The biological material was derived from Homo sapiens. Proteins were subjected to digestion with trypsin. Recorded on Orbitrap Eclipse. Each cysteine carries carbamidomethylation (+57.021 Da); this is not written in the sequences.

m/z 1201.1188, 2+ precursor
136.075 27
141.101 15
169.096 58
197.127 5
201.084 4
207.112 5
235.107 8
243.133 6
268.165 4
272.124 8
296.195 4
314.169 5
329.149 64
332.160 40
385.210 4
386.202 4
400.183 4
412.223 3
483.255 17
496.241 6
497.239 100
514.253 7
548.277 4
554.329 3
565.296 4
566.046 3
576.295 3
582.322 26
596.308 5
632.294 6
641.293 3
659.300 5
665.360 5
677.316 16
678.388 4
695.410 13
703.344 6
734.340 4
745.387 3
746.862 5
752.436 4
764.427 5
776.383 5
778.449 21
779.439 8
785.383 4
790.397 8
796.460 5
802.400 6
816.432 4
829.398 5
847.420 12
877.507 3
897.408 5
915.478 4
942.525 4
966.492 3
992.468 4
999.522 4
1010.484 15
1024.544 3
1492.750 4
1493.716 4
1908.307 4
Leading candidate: EIAEAYLGYPVTNAVITVPAYF, confident, 99%
Modified residues: none
Calculated mass: 2400.2253 Da
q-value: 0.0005
Protein match: Heat shock 70 kDa protein 1A (HSPA1A, P0DMV8)
Residues: 129-150
Order taken from the database: E1-I2, E4-A5, P10-A14, V15-T17, Y21-F22
Fragment assignments: 136.075 Y immonium | 141.101 int. PA-CO | 169.096 int. PA | 197.127 int. PV | 207.112 int. AY-CO | 235.107 int. AY | 243.133 b2 | 268.165 int. VPA | 272.124 int. AEA | 314.169 b3 | 329.149 y2 | 332.160 int. PAY | 385.210 int. IAEA | 386.202 int. VTNA | 400.183 y3 | 483.255 int. PVTNA | 496.241 b5-H2O | 497.239 y4 | 514.253 b5 | 582.322 int. PVTNAV | 596.308 y5 | 659.300 b6-H2O | 677.316 b6 | 790.397 b7 | 829.398 b8-H2O | 847.420 b8 | 992.468 b9-H2O | 1010.484 b9 | 1492.750 b14